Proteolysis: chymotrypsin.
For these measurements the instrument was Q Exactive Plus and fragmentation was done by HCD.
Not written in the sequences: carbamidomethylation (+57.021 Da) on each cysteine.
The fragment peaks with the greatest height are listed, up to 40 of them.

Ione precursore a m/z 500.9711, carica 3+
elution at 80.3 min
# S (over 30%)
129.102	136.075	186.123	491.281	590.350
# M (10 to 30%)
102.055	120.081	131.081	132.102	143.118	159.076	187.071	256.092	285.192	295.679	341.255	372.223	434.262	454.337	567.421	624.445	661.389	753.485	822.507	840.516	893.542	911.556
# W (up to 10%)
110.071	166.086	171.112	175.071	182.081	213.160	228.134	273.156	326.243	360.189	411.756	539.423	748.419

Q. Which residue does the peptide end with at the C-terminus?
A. It is leucine or isoleucine (L/I).

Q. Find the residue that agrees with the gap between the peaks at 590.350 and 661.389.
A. The observed gap, 71.039, agrees with the residue mass of alanine (A), 71.037.

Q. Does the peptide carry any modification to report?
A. Nope.

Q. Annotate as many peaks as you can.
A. 132.102 is y(1) +L | 434.262 is y(4) +KSS | 491.281 is y(5) +G | 590.350 is y(6) +V | 295.679 is y(6) 2+ | 661.389 is y(7) +A | 748.419 is y(8) +S | 341.255 is b(3) +KLV | 454.337 is b(4) +L | 567.421 is b(5) +L | 624.445 is b(6) +G | 753.485 is b(7) +E | 840.516 is b(8) +S | 911.556 is b(9) +A | 822.507 is b(8)-H2O | 411.756 is b(8)-H2O 2+ | 893.542 is b(9)-H2O | 131.081 is internal-SA-CO | 143.118 is internal-LG-CO | 159.076 is internal-SA | 171.112 is internal-LG | 175.071 is internal-SS | 186.123 is internal-GK | 187.071 is internal-GE | 213.160 is internal-LV | 228.134 is internal-AVG | 273.156 is internal-GKS | 285.192 is internal-VGK | 326.243 is internal-LVL | 360.189 is internal-GKSS | 372.223 is internal-VGKS | 102.055 is imm. E

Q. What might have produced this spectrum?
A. KLVLLGESAVGKSSL
Confidence: confident

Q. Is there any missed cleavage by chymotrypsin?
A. The chain stayed uncut after L2, L4 and L5, which makes 3.

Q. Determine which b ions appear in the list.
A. b3, b4, b5, b6, b7, b8 and b9.